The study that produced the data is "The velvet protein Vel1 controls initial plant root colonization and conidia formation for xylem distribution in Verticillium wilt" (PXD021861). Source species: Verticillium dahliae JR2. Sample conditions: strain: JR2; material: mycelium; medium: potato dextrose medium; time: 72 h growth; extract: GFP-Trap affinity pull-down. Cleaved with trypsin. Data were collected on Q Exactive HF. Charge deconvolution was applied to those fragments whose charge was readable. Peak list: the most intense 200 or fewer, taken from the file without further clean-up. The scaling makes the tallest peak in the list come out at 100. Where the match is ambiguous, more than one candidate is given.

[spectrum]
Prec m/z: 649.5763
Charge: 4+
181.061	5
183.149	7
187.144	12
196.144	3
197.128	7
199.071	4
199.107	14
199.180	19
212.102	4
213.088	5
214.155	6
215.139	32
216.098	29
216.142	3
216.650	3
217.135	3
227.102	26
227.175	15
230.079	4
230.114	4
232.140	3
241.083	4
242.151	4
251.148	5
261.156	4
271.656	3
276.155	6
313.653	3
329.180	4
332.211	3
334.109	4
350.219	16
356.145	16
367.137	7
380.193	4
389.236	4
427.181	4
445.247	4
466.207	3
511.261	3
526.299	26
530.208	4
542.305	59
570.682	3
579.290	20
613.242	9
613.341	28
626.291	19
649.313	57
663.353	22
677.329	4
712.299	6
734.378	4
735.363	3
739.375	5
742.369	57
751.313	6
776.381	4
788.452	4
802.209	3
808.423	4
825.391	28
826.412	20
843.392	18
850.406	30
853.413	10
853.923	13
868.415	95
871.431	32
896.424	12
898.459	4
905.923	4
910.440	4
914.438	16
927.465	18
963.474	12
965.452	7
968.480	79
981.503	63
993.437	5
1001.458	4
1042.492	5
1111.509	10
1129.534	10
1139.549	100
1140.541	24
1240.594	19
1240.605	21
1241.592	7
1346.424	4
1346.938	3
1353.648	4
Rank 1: IVHGGDYTASQIITPDTYHHLEK - 99%
Measured neutral mass: 2594.276 Da
Order not fixed by the main ion series: I1-H3, G4-D6, Y7-T8, E22-K23
Fragment matches:
276.155,y2
329.180,internal SQI
332.211,b3-H2O
350.219,b3
367.137,internal HGGD
380.193,internal HLE
389.236,y3
526.299,y4
579.290,b6
663.353,y5
677.329,y11++
751.313,internal PDTYHH
808.423,y6-H2O
825.391,b8-H2O
826.412,y6
843.392,b8
896.424,b9-H2O
910.440,y7-NH3
914.438,b9
927.465,y7
1001.458,b10
1042.492,y8
1111.509,b11-H2O
1129.534,b11
1139.549,y9
1240.594,y10
1241.592,y10 M+1